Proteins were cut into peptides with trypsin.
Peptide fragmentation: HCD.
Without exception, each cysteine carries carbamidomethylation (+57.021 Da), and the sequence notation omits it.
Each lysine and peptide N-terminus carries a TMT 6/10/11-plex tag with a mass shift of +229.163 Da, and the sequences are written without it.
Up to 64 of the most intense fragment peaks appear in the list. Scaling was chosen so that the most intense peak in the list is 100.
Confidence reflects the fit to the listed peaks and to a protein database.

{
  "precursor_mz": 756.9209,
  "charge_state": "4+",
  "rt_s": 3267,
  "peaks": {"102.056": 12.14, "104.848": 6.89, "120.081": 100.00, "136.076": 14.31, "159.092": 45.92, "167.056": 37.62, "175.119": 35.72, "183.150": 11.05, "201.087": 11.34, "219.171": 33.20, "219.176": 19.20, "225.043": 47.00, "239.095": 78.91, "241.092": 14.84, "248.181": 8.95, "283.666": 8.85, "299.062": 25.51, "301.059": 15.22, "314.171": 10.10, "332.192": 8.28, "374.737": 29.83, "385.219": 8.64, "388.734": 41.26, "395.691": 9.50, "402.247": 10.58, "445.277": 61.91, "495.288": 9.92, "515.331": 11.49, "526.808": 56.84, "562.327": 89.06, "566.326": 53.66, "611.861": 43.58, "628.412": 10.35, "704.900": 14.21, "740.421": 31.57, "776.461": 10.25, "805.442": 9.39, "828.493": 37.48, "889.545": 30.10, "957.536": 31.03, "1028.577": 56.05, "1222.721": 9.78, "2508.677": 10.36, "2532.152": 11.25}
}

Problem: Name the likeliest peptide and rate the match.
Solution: GHAAPILYAVWAEAGFLAEAELLNLR
Estimated confidence: 99%

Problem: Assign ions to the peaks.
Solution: E immonium at 102.056, F immonium at 120.081, Y immonium at 136.076, W immonium at 159.092, y1 at 175.119, internal AE at 201.087, b4++ at 283.666, internal LAE at 314.171, b5++ at 332.192, y3-NH3 at 385.219, b6++ at 388.734, y3 at 402.247, b7++ at 445.277, b3 at 495.288, y4 at 515.331, b8++ at 526.808, b9++ at 562.327, b4 at 566.326, b10++ at 611.861, y5 at 628.412, b11++ at 704.900, b12++ at 740.421, b6 at 776.461, y7 at 828.493, b7 at 889.545, y8 at 957.536, y9 at 1028.577, b10 at 1222.721

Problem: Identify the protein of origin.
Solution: Transketolase (TKT, P29401), residues 76 to 101.